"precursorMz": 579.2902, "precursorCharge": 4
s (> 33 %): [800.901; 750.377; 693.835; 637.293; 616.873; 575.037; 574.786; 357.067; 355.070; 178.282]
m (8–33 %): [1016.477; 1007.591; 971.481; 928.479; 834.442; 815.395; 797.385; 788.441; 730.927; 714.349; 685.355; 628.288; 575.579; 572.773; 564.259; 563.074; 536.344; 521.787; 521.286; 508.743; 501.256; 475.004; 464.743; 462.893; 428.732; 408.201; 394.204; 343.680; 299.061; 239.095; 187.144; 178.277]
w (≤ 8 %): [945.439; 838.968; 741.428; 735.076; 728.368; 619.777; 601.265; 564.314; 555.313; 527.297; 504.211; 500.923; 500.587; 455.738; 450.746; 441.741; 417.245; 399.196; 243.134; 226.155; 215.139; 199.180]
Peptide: MEKDPLTIIEQAEDHFIER
Estimated confidence: 99%
Mods: none
Molecular formula: C101H160N26O34S
Error: +0.3 ppm
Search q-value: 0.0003
Protein: Putative HTH-type transcriptional regulator YvaV (yvaV, C0SPB8)
Organism: Bacillus subtilis
Order taken from the database: E2-D4, E13-H15, I17-R19
Annotated peaks: 187.144 internal-LT-CO | 215.139 internal-LT | 243.134 internal-IE | 399.196 b7-H2O^2+ | 408.201 b7^2+ | 417.245 y3 | 455.738 b8-H2O^2+ | 462.893 y11^3+ | 464.743 b8^2+ | 500.587 y12^3+ | 500.923 y12^3+ M+1 | 501.256 y12^3+ M+2 | 504.211 b4 | 508.743 y8^2+ | 521.286 b9^2+ | 521.787 b9^2+ M+1 | 564.259 y9-NH3^2+ | 564.314 y4 | 572.773 y9^2+ | 574.786 precursor-H2O^4+ | 575.037 precursor-NH3^4+ | 601.265 b5 | 628.288 y10-H2O^2+ | 637.293 y10^2+ | 685.355 b12^2+ | 693.835 y11^2+ | 714.349 b6 | 728.368 y18^3+ | 750.377 y12^2+ | 797.385 b7-H2O | 800.901 y13^2+ | 815.395 b7 | 928.479 b8 | 945.439 y7 | 1016.477 y8

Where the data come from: Organism(s): Bacillus subtilis subsp. subtilis str. 168. In-cell crosslinking mass spectrometry with the cleavable crosslinker DSSO was used to map protein-protein interactions in Bacillus subtilis. For this dataset the soluble proteome of crosslinked cells was separated by protein size exclusion chromatography into pools, each digested, with crosslinked peptides enriched and fractionated by cation exchange and peptide size exclusion chromatography before LC-MS; results were used to validate AlphaFold-Multimer models. Recorded for this sample: strain: 168; material: cells, soluble proteome; treatment: in-cell crosslinking with DSSO; extract: crosslinked peptides enriched by cation exchange and size exclusion chromatography. enzyme=trypsin. Instrument for these spectra: Orbitrap Fusion Lumos.